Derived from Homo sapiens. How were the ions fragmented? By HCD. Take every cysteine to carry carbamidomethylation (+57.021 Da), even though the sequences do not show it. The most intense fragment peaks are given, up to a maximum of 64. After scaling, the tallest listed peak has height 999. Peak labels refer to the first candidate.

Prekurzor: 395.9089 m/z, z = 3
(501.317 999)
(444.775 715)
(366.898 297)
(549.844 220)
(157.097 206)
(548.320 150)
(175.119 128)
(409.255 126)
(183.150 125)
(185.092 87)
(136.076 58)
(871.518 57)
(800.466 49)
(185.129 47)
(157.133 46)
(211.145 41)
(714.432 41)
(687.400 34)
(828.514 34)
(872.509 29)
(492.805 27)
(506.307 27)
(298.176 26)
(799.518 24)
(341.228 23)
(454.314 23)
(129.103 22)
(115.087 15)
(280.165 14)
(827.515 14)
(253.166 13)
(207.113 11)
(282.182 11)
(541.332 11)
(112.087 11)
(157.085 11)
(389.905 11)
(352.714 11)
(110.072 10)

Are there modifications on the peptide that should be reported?
No, none.

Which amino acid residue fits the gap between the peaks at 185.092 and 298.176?
That is a gap of 113.084, so it matches leucine or isoleucine (L/I) (residue mass 113.084).

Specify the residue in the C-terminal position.
Arginine, i.e. R.

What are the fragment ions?
112.087: R-NH3 immonium, 136.076: Y immonium, 157.097: a2, 157.133: internal LA-CO, 175.119: y1, 183.150: internal PL-CO, 185.092: b2, 185.129: internal LA, 211.145: internal PL, 280.165: b3-H2O, 282.182: internal PLA, 298.176: b3, 341.228: internal ALR, 352.714: y5++, 366.898: y9+++, 389.905: parent-H2O+++, 409.255: y6++, 444.775: y7++, 454.314: internal LALR, 492.805: y8-NH3++, 501.317: y8++, 506.307: b9++, 541.332: y9-NH3++, 548.320: y4, 549.844: y9++, 687.400: y5-NH3, 871.518: y7-NH3

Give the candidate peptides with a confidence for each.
{"SPLALRPYLR": 0.99}